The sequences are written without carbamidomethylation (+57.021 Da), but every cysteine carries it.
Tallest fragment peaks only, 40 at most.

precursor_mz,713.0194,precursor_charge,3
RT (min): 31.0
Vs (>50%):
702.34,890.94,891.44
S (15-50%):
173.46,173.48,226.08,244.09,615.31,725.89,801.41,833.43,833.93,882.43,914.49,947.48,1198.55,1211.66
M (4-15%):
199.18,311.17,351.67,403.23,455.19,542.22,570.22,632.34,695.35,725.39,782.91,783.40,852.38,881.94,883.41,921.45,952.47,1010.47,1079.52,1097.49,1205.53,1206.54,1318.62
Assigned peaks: y5 at 403.23, y7 +PD at 615.31, y8 +S at 702.34, y8^2+ at 351.67, y9 +V at 801.41, y10 +I at 914.49, y13 +PTV at 1211.66, y15^2+ +TH at 725.39, y17^2+ +TD at 833.43, y18^2+ +D at 890.94, y19^2+ +I at 947.48, b2 +EN at 244.09, y9-H2O at 783.40, y18-H2O^2+ at 881.94, y18-NH3^2+ at 882.43, b2-H2O at 226.08, b11-NH3 at 1206.54, b12-H2O at 1318.62, int. TDTH at 455.19, y17^2+ isotope at 833.93, y18^2+ isotope at 891.44
ID: ENIDTDTHPTVIVSPDAGGAK [99%]
Modified residues: none; Molecular formula: C90H145N25O35; Calculated mass: 2136.0335 Da; Error: +1.3 ppm; Explained intensity: 71%; Cleavages seen: 10 of 20; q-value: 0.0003; Protein: Ribose-phosphate pyrophosphokinase 2 (SJAG_03811, B6K545); Species: Schizosaccharomyces japonicus; Precursor neutral mass: 2136.036 Da; Order not fixed by the main ion series: E1-N2, T5-D6, T7-H8, P9-V11, P15-D16, A17-K21

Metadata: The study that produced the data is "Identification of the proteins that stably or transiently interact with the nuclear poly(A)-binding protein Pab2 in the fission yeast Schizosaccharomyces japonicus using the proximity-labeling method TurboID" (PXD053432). The analysed material came from Schizosaccharomyces japonicus. The study asks which proteins stably or transiently associate with the nuclear poly(A)-binding protein Pab2 in fission yeast Schizosaccharomyces japonicus, as part of work on Pab2's role in centromeric heterochromatin. Biotinylated proteins from a strain expressing Pab2-TurboID were compared with those from the untagged parental strain. Experimental condition: material: vegetative cells; genotype: Pab2-TurboID fusion; treatment: bait: Pab2-TurboID proximity labeling; extract: streptavidin enrichment of biotinylated proteins. The protein sample was treated with trypsin for digestion. Data were collected with HCD fragmentation on Orbitrap Fusion.